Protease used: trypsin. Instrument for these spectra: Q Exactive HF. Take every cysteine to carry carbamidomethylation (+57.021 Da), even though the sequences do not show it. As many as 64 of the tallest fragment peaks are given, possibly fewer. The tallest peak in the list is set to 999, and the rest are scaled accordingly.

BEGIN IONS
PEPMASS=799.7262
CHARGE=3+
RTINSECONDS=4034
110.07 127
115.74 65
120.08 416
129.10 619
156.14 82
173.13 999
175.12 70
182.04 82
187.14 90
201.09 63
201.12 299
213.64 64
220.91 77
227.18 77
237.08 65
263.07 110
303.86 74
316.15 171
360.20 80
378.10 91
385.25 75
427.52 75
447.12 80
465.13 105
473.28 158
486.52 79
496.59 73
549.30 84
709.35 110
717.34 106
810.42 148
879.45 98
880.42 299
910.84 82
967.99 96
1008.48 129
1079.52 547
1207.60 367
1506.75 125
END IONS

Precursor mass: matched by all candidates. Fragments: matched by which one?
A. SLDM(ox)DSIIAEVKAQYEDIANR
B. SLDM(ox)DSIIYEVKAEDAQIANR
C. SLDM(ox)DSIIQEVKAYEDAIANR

The peptide is SLDM(ox)DSIIAEVKAQYEDIANR (A).

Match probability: 0.99
Peaks accounted for: a_2 at 173.13 | y_1 at 175.12 | int(AE) at 201.09 | b_2 at 201.12 | int(II) at 227.18 | int(DM(ox)) at 263.07 | b_3 at 316.15 | y_3 at 360.20 | int(DM(ox)D) at 378.10 | int(SIIA) at 385.25 | int(DM(ox)DS) at 465.13 | y_4 at 473.28 | y_12-H2O++ at 709.35 | y_6 at 717.34 | y_14++ at 810.42 | y_7 at 880.42 | y_17++ at 967.99 | y_8 at 1008.48 | y_9 at 1079.52 | y_10 at 1207.60 | y_13 at 1506.75